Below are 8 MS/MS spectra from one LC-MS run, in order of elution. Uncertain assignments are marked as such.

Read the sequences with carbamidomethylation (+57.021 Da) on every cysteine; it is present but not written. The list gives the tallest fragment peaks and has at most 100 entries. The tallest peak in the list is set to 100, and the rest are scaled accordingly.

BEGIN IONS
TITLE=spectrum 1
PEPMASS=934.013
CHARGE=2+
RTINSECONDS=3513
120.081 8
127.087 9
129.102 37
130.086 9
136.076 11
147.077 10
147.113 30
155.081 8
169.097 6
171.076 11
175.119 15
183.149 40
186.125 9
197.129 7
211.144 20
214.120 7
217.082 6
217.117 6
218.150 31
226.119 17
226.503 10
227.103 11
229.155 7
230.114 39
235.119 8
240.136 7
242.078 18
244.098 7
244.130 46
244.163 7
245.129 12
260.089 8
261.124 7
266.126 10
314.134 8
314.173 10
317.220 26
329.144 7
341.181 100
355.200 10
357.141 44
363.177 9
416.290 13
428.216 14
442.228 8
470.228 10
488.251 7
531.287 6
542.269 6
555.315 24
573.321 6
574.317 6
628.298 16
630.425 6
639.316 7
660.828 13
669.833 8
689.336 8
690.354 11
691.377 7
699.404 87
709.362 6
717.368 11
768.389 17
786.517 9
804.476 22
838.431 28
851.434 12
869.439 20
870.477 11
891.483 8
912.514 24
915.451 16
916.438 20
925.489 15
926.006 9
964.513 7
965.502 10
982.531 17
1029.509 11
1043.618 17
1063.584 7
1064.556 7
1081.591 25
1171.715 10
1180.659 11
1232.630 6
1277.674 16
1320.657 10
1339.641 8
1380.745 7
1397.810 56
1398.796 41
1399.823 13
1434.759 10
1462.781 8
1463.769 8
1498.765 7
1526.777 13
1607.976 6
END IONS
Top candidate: (carb)-SEPIPEKQEGVTVIVAK
Match confidence: 90%
Peaks accounted for:
y_1-H2O 129.102
y_1-NH3 130.086
y_1 147.113
y_2 218.150
b_2-H2O 242.078
b_2 260.089
y_3 317.220
a_3 329.144
int(PEK) 355.200
b_3 357.141
a_4 442.228
b_4 470.228
y_6 630.425
b_12-H2O^2 660.828
b_12^2 669.833
y_13^2 699.404
y_8 786.517
y_15^2 804.476
precursor-NH3^2 925.489
y_10 1043.618
y_11 1171.715
b_12-H2O 1320.657
y_13 1397.810

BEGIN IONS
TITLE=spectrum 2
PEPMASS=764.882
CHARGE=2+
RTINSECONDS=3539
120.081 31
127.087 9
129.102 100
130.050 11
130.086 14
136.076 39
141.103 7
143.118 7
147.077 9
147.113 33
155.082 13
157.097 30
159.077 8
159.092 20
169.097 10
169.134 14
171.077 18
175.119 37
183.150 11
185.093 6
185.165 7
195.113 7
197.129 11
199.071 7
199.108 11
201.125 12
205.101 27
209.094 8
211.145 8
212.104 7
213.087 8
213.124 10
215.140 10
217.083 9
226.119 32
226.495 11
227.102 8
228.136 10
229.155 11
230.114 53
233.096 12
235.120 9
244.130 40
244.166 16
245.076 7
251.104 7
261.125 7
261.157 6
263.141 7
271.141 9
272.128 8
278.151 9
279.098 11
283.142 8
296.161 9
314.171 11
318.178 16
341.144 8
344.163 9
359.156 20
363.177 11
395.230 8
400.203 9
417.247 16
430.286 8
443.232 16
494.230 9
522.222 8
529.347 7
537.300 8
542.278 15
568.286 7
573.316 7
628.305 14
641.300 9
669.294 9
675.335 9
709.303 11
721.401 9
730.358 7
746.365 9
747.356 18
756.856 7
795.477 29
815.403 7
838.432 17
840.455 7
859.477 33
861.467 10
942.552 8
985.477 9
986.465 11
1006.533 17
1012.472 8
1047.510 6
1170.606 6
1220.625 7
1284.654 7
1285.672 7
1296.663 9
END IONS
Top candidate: DKDYFPM(ox)VVVGNK picked at isotope +1
Match confidence: 98%
Peaks accounted for:
Imm-F 120.081
y_1-H2O 129.102
y_1-NH3 130.086
Imm-Y 136.076
y_1 147.113
b_2-H2O 226.119
b_2-NH3 227.102
b_2 244.130
y_2 261.157
int(VGN) 271.141
y_3 318.178
b_3-H2O 341.144
int(PM(ox)V) 344.163
b_3 359.156
y_4 417.247
int(PM(ox)VV) 443.232
a_4 494.230
b_4 522.222
b_5 669.294
y_8-CH4SO 795.477
y_8 859.477
y_9 1006.533
y_11 1284.654

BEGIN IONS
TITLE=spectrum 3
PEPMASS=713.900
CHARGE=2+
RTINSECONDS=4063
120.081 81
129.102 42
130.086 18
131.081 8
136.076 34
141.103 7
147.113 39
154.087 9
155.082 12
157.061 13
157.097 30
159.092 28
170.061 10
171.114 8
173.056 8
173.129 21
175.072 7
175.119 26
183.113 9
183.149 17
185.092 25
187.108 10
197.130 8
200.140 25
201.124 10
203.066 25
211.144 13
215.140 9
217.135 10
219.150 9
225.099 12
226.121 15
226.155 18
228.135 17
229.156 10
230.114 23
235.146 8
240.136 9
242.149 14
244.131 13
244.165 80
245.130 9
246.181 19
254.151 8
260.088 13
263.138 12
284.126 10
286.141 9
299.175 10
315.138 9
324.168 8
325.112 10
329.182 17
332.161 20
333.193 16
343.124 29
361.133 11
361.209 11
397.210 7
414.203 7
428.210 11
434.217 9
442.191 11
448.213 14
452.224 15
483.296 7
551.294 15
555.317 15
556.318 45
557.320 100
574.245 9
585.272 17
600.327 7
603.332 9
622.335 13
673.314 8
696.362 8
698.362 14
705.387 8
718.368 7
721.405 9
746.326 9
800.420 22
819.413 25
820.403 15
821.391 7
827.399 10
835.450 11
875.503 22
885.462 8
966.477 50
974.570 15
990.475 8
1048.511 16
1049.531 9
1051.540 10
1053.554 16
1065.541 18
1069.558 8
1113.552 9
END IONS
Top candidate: NLSHVAVNFSLPK picked at isotope +1
Match confidence: 99%
Peaks accounted for:
Imm-F 120.081
y_1-H2O 129.102
y_1-NH3 130.086
y_1 147.113
a_2 200.140
y_2-H2O 226.155
b_2 228.135
y_2 244.165
int(SHV) 324.168
b_7^2 361.209
b_4-H2O 434.217
b_4 452.224
b_5 551.294
y_10^2 556.318
b_6 622.335
y_6 705.387
b_7 721.405
b_8 835.450
y_8 875.503
y_9 974.570
b_10-H2O 1051.540
b_10 1069.558

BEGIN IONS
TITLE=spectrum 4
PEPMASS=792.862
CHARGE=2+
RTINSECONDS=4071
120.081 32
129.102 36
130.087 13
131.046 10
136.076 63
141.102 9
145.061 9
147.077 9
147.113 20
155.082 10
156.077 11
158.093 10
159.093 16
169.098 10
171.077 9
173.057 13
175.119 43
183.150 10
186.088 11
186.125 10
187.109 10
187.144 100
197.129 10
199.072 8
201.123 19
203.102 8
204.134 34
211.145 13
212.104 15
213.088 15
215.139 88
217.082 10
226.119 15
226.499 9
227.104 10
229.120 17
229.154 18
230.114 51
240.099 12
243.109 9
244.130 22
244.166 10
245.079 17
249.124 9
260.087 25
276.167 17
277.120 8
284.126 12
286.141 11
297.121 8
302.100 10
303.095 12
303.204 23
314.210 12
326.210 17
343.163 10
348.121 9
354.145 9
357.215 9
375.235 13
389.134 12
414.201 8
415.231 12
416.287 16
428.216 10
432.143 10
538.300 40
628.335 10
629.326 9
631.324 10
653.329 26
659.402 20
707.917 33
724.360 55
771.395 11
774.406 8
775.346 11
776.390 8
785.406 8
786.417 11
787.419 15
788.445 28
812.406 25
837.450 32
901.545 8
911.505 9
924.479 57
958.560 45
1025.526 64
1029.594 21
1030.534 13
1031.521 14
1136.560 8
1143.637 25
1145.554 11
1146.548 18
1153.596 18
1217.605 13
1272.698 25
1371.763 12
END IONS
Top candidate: (carb)-SGDEQTSLADYVTR
Match confidence: 80%
Peaks accounted for:
b_1 131.046
Imm-Y 136.076
y_1-NH3 158.093
y_1 175.119
y_2 276.167
int(GDE) 302.100
b_3 303.095
y_3 375.235
b_4 432.143
y_4 538.300
y_5 653.329
y_6 724.360
y_7 837.450
y_8 924.479
y_9 1025.526
y_10-NH3 1136.560
y_10 1153.596

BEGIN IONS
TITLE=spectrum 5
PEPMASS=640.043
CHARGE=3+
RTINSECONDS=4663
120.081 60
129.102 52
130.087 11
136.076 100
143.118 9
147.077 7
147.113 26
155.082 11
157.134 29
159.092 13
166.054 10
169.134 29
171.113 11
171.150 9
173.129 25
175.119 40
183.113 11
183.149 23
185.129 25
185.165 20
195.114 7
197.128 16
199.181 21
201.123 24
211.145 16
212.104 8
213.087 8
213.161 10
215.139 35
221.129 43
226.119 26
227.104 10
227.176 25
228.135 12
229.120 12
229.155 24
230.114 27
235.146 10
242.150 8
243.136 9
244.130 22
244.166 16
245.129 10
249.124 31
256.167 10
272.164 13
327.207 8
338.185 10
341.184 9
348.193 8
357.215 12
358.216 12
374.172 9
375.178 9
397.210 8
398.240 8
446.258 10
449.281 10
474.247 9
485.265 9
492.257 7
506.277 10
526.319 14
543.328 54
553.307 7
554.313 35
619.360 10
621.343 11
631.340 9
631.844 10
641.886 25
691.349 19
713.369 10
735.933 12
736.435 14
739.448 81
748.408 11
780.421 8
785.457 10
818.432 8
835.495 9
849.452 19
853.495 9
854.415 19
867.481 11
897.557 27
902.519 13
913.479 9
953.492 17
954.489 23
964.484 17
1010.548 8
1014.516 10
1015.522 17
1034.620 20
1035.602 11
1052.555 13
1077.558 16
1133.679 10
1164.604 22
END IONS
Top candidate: TFVVSHLVHPQTLAVLR picked at isotope +1
Match confidence: 75%
Peaks accounted for:
Imm-F 120.081
y_1 175.119
a_2 221.129
b_2 249.124
b_3 348.193
y_8^2 449.281
y_13^2 735.933
y_13^2 M+1 736.435
y_8 897.557
y_9 1034.620
y_10 1133.679

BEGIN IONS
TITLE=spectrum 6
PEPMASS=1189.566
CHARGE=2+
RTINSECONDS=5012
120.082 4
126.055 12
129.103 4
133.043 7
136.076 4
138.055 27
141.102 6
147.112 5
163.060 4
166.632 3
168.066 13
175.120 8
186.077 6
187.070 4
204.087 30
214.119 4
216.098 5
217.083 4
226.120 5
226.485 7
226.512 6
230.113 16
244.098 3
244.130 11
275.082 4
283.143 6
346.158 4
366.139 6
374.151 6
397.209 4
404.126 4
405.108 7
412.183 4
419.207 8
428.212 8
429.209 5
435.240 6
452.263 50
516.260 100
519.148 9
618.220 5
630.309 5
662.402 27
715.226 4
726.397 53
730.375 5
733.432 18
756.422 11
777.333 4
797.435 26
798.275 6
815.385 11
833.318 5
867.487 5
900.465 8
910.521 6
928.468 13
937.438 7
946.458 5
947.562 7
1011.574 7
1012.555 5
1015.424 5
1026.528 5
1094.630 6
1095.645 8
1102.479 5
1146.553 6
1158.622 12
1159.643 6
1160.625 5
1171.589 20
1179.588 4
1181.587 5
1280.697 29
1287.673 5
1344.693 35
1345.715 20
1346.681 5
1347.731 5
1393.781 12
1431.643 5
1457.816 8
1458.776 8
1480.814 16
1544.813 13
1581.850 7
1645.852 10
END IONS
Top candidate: VNCEDNTSLGEFTLAPIPPM(ox)R picked at isotope +1
Match confidence: 98%
Peaks accounted for:
Imm-F 120.082
Imm-C(cam) 133.043
y_1 175.120
b_2 214.119
a_3 346.158
b_3 374.151
int(NCE) 404.126
int(CED) 405.108
y_3 419.207
y_4-CH4SO 452.263
y_4 516.260
int(NCED) 519.148
b_5 618.220
y_6-CH4SO 662.402
b_6-NH3 715.226
y_6 726.397
y_7-CH4SO 733.432
y_7 797.435
b_7 833.318
y_8 910.521
y_9-CH4SO 947.562
y_9 1011.574
b_9-H2O 1015.424
y_10-CH4SO 1094.630
y_10 1158.622
y_12-CH4SO 1280.697
y_11 1287.673
y_12 1344.693
y_13-CH4SO 1393.781
y_14-CH4SO 1480.814
y_14 1544.813
y_15 1645.852

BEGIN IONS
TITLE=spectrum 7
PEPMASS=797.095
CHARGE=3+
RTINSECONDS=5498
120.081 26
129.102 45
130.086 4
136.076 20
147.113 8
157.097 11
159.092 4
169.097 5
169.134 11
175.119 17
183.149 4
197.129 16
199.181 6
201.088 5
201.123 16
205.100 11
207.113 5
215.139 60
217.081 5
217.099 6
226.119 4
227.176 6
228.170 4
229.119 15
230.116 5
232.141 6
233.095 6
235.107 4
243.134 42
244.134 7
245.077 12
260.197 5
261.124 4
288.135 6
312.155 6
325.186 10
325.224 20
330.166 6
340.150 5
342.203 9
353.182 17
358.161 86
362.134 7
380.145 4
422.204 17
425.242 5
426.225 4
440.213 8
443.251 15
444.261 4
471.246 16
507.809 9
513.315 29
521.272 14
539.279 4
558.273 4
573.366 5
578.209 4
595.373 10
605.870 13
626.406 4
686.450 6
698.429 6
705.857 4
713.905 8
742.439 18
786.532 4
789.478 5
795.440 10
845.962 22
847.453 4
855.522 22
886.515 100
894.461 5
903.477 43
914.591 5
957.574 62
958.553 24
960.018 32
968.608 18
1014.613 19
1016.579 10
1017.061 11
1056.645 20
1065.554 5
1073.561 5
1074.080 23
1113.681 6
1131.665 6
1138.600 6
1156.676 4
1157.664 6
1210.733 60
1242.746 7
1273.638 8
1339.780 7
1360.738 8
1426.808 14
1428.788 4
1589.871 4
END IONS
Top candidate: LEDLLDVYSDPIKPYLPAIGR picked at isotope +2
Match confidence: 90%
Peaks accounted for:
Imm-Y 136.076
y_1 175.119
a_2 215.139
y_2 232.141
b_2 243.134
a_3 330.166
b_3-H2O 340.150
int(DLL) 342.203
b_3 358.161
a_4 443.251
b_4 471.246
y_9^2 507.809
y_5 513.315
y_13^2 713.905
y_14^2 795.440
y_8 886.515
y_9 1014.613
y_12 1339.780
y_13 1426.808
y_14 1589.871

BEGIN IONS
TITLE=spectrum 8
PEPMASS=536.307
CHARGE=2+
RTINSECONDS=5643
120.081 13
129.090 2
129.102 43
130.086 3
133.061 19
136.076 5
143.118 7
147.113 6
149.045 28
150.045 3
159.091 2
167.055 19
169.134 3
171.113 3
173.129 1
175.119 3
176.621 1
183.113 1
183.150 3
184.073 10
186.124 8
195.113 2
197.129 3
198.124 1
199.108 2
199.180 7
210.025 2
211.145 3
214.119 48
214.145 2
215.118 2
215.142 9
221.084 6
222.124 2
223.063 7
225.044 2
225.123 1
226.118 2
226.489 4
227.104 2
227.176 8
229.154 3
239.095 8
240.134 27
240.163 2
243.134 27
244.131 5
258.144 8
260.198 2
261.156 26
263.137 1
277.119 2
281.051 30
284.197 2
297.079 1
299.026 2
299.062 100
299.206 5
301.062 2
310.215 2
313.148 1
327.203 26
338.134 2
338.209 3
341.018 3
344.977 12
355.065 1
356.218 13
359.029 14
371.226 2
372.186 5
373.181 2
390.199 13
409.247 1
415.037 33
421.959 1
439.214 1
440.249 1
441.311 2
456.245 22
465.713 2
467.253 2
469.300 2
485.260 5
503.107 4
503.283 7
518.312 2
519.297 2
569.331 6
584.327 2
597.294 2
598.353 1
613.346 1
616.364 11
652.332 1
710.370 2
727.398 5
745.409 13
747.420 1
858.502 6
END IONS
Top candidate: (carb)-GLLELIEKN
Match confidence: 90%
Peaks accounted for:
y_1 133.061
a_2 186.124
b_2 214.119
y_2-NH3 244.131
y_2 261.156
a_3 299.206
b_3 327.203
int(LLE-H2O) 338.209
int(LLE) 356.218
int(IEK) 371.226
y_3-H2O 372.186
y_3 390.199
b_4 456.245
int(LLEL) 469.300
int(ELIE) 485.260
y_4 503.283
b_5 569.331
y_5-H2O 598.353
y_5 616.364
y_6-H2O 727.398
y_6 745.409
y_7 858.502

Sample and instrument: The sample was sourced from Sporothrix sp. Proteolysis: trypsin. Instrument = Orbitrap Exploris 480; fragmentation = HCD.